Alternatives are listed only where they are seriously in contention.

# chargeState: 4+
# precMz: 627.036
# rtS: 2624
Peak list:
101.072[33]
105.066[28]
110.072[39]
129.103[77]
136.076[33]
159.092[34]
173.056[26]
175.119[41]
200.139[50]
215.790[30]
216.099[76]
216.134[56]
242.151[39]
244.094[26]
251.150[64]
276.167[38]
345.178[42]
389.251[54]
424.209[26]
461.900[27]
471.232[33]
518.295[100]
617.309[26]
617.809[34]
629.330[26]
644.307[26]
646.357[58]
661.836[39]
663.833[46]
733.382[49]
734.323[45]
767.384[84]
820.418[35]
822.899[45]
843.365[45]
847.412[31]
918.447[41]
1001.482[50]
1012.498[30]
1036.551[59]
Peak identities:
ion	m/z
y1	175.12
y2	276.17
y3	389.25
y4	518.30
y5	646.36
y6	733.38
y7	820.42
b2	173.06
b3	244.09
b5	471.23
b16 2+	843.37
y5-NH3	629.33
a3	216.10
Q immonium	101.07
W immonium	159.09
Proposed sequence: DGAARPKDEGSWQDGDSSQEITR
Certainty: 90%
Alternatives: nothing close
Calculated monoisotopic mass: 2504.1164 Da; Share of listed intensity explained: 39%; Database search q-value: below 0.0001; From protein: 182 kDa tankyrase-1-binding protein (Tnks1bp1, P58871); Residues whose order the peaks leave open: D1-G2, A4-R5, P6-D16
Looks chimeric with: SKEPNPGHLAIAQC[+57.0215]EAR/3 at m/z 626.65, with b2 216.13, b3 345.18, y6 734.32, b8 847.41, y8 918.45

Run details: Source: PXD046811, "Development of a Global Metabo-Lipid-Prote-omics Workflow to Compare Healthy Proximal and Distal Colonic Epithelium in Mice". The sample was sourced from Mus musculus. Recorded for this sample: genotype: wild type; health: healthy. The peptides come from proteins digested with trypsin. Instrument and fragmentation method: Q Exactive HF-X, HCD.